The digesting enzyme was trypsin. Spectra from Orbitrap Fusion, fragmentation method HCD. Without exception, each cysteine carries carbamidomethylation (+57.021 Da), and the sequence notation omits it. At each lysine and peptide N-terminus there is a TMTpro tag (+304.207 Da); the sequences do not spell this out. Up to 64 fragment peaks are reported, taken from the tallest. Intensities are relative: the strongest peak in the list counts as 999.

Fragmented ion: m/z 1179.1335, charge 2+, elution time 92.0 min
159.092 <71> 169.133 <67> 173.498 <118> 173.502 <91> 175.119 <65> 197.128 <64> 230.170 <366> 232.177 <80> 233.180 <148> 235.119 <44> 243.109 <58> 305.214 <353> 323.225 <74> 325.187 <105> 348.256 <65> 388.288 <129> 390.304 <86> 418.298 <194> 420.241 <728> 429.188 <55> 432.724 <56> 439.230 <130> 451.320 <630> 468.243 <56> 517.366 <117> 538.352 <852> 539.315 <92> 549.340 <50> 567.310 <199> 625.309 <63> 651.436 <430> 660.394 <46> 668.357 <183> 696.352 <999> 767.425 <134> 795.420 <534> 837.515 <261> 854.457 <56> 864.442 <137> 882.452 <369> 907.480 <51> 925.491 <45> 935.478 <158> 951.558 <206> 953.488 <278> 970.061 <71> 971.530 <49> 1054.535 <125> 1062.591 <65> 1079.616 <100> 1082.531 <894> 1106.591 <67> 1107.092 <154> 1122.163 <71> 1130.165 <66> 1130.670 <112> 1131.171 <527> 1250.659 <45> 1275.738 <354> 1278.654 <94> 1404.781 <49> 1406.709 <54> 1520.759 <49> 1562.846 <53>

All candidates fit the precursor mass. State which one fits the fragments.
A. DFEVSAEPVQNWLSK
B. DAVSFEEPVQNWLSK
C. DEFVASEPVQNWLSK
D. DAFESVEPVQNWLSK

Option A, DFEVSAEPVQNWLSK.

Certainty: 99%
Annotated peaks: Imm-W = 159.092, internal-PV-CO = 169.133, internal-PV = 197.128, internal-QN = 243.109, intact tag = 305.214, internal-PVQ = 325.187, b1 = 420.241, internal-QNW = 429.188, internal-PVQN = 439.230, y1 = 451.320, y2 = 538.352, a2 = 539.315, b2 = 567.310, internal-PVQNW = 625.309, y3 = 651.436, a3 = 668.357, b3 = 696.352, a4 = 767.425, b4 = 795.420, y4 = 837.515, a5 = 854.457, b5-H2O = 864.442, b5 = 882.452, a6 = 925.491, b6-H2O = 935.478, y5 = 951.558, b6 = 953.488, a7 = 1054.535, y6-NH3 = 1062.591, y6 = 1079.616, b7 = 1082.531, a9 = 1250.659, y8 = 1275.738, b9 = 1278.654, y9 = 1404.781, b10 = 1406.709, b11 = 1520.759, y11 = 1562.846